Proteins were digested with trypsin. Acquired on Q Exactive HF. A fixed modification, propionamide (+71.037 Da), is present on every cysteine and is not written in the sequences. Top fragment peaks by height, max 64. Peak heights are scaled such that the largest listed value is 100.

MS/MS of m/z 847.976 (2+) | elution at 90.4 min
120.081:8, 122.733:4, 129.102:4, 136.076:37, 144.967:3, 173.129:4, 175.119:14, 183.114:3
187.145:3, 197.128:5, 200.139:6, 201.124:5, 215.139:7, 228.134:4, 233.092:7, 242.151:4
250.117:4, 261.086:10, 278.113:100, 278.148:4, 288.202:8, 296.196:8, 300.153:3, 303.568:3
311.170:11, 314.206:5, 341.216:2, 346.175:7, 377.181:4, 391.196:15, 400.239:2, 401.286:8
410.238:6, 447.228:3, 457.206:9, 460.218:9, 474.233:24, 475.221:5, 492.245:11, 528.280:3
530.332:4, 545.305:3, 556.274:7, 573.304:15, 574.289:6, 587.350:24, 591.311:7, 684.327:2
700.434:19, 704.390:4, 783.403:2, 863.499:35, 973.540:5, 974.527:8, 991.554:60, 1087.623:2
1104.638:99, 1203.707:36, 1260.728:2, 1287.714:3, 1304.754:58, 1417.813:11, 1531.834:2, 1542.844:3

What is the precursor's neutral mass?
The m/z less the proton mass (1.00728), all multiplied by 2, is 1693.937 Da.

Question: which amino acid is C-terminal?
Residue: arginine (R).

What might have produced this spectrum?
YNITVIQYIGELLR
Reliability: very high

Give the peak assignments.
136.076: imm Y, 173.129: TV-CO internal, 175.119: y1, 183.114: TV-H2O internal, 187.145: IT-CO internal, 197.128: IT-H2O internal, 200.139: NI-CO internal, 201.124: TV internal, 215.139: IT internal, 228.134: NI internal, 242.151: IQ internal, 250.117: a2, 261.086: b2-NH3, 278.113: b2, 288.202: y2, 296.196: ITV-H2O internal, 300.153: IGE internal, 314.206: ITV internal, 341.216: VIQ internal, 391.196: b3, 401.286: y3, 474.233: b4-H2O, 475.221: b4-NH3, 492.245: b4, 530.332: y4, 573.304: b5-H2O, 574.289: b5-NH3, 587.350: y5, 591.311: b5, 700.434: y6, 704.390: b6, 863.499: y7, 973.540: y8-H2O, 974.527: y8-NH3, 991.554: y8, 1104.638: y9, 1203.707: y10, 1304.754: y11

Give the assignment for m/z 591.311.
The peak at m/z 591.311 comes from b5, that is, the first 5 residues (YNITV), charge 1+.

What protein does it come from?
long-chain-fatty-acid--CoA ligase (SLC27A2, F1MQP2), residues 251 to 264.